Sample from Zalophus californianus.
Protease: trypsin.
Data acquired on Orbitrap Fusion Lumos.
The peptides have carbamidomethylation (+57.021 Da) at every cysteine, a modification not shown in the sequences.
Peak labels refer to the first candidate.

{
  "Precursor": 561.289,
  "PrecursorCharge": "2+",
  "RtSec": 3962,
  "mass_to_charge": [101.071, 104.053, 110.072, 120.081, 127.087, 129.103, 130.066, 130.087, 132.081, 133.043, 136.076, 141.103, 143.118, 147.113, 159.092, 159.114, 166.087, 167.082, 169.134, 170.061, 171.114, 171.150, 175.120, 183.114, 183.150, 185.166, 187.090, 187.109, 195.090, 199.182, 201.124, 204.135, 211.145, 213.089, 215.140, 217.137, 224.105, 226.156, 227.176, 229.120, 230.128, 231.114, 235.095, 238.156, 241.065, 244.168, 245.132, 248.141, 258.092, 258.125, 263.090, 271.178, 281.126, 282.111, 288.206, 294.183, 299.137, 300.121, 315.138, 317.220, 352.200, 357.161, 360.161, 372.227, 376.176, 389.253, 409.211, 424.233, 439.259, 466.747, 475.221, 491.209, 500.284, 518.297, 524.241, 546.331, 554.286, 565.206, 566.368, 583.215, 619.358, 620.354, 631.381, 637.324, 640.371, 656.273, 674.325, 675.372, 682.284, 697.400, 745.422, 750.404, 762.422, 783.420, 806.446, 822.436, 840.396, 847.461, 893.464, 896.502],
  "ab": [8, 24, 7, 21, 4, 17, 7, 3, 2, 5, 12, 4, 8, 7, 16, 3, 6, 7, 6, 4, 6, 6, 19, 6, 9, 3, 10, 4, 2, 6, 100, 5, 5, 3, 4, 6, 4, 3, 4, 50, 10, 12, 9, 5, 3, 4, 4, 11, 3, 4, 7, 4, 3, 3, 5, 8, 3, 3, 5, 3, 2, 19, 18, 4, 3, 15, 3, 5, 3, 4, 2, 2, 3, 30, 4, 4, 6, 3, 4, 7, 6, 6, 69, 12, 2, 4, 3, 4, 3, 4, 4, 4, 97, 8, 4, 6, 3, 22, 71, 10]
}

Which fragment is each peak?
m/z 175.120: y1 +R
m/z 288.206: y2 +I
m/z 389.253: y3 +T
m/z 518.297: y4 +E
m/z 631.381: y5 +L
m/z 762.422: y6 +M
m/z 893.464: y7 +M
m/z 229.120: b2 +DL
m/z 360.161: b3 +M
m/z 271.178: y2-NH3
m/z 372.227: y3-NH3
m/z 500.284: y4-H2O
m/z 201.124: a2
m/z 215.140: internal-TI
m/z 217.137: internal-LM-CO
m/z 235.095: internal-MM-CO
m/z 245.132: internal-LM
m/z 263.090: internal-MM
m/z 376.176: internal-LMM
m/z 475.221: internal-MLET
m/z 104.053: imm M

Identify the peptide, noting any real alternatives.
DLMMLETIR
Conf.: very strong, 99%
Likely also present: QFPILDDFK (2+), giving y1 147.113, y2 294.183, y3 409.211, y4 524.241, y5 637.324, y6 750.404, y7 847.461